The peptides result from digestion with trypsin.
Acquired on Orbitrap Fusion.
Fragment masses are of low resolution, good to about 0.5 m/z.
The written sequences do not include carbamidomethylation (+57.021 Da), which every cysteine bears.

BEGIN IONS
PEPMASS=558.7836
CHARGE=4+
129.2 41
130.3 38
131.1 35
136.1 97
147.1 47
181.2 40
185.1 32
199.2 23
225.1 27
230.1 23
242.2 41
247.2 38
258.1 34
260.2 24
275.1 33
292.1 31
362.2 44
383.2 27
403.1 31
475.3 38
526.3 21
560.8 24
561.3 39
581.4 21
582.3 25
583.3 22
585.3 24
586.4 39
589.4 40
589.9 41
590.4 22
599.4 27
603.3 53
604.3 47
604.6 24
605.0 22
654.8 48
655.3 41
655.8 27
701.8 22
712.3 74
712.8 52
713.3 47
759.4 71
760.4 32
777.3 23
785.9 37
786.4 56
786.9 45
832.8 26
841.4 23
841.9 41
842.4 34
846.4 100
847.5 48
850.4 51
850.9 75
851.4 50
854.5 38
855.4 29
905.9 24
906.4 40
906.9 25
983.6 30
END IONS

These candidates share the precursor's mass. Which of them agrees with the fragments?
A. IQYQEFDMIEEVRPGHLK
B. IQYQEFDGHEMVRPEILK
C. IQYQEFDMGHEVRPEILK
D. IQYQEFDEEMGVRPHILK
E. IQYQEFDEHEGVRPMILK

The answer is C. Looking at matched b and y ions, we get 12 for A, 11 for B, 14 for C, 11 for D and 10 for E.

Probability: 99%
Peak annotations: y1 (147.1) | y2 (260.2) | y5 (599.4) | y7 (854.5) | y8 (983.6) | y9++ (560.8) | y10++ (589.4) | y11++ (654.8) | y12++ (712.3) | y13++ (786.4) | y14++ (850.9) | b2 (242.2) | y5-H2O (581.4) | y5-NH3 (582.3) | y14-H2O++ (841.4) | b2-NH3 (225.1) | Y immonium (136.1)